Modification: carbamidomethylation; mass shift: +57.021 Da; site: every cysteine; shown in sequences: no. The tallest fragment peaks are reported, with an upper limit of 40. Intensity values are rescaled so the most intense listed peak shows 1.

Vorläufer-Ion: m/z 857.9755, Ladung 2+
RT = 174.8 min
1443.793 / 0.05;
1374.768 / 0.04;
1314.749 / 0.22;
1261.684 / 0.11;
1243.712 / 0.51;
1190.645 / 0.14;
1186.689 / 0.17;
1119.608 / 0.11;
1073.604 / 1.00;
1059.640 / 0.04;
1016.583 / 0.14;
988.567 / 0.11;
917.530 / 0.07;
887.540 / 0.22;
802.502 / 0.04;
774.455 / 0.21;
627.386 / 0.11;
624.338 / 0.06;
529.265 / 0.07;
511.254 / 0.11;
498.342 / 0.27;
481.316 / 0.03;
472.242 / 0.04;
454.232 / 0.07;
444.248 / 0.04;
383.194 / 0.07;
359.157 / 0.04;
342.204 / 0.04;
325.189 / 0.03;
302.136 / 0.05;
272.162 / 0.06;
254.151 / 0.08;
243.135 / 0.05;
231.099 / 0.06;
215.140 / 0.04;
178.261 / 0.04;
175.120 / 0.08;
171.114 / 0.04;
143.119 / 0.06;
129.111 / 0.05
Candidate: GLTEAGIGELFEPIIR (0.99)
Modified residues: none; Calculated monoisotopic mass: 1713.9301 Da; Matched intensity: 83%; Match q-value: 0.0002; Source protein: Cytochrome P450 monooxygenase protein (RHE_PD00249, Q8KLD6); Residues: 120-135; Neutral mass: 1713.936 Da; Order not shown by the fragments: G1-L2, P13-I15
Ions assigned:
1443.793 / 0.05 y13;
1374.768 / 0.04 ?;
1314.749 / 0.22 y12;
1261.684 / 0.11 ?;
1243.712 / 0.51 y11;
1190.645 / 0.14 ?;
1186.689 / 0.17 y10;
1119.608 / 0.11 ?;
1073.604 / 1.00 y9;
1059.640 / 0.04 ?;
1016.583 / 0.14 y8;
988.567 / 0.11 ?;
917.530 / 0.07 ?;
887.540 / 0.22 y7;
802.502 / 0.04 ?;
774.455 / 0.21 y6;
627.386 / 0.11 y5;
624.338 / 0.06 b7-H2O;
529.265 / 0.07 b6;
511.254 / 0.11 b6-H2O;
498.342 / 0.27 y4;
481.316 / 0.03 y4-NH3;
472.242 / 0.04 b5;
454.232 / 0.07 b5-H2O;
444.248 / 0.04 a5;
383.194 / 0.07 b4-H2O;
359.157 / 0.04 int TEAG;
342.204 / 0.04 ?;
325.189 / 0.03 ?;
302.136 / 0.05 int TEA;
272.162 / 0.06 b3;
254.151 / 0.08 b3-H2O;
243.135 / 0.05 int EL;
231.099 / 0.06 int TE;
215.140 / 0.04 int LT;
178.261 / 0.04 ?;
175.120 / 0.08 y1;
171.114 / 0.04 b2;
143.119 / 0.06 a2;
129.111 / 0.05 ?

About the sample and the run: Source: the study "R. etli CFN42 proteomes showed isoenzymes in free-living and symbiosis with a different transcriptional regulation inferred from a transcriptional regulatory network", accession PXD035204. This sample is of Rhizobium etli CFN 42 origin. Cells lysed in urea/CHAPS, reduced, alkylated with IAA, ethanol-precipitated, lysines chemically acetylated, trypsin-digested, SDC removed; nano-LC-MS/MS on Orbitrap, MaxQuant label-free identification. Experimental condition: strain: CFN42; material: bacteroids from root nodules; setting: symbiosis with Phaseolus vulgaris; time: 18 days post-inoculation. Enzyme: trypsin. The peptide ions were fragmented by HCD; the mass spectrometer was LTQ.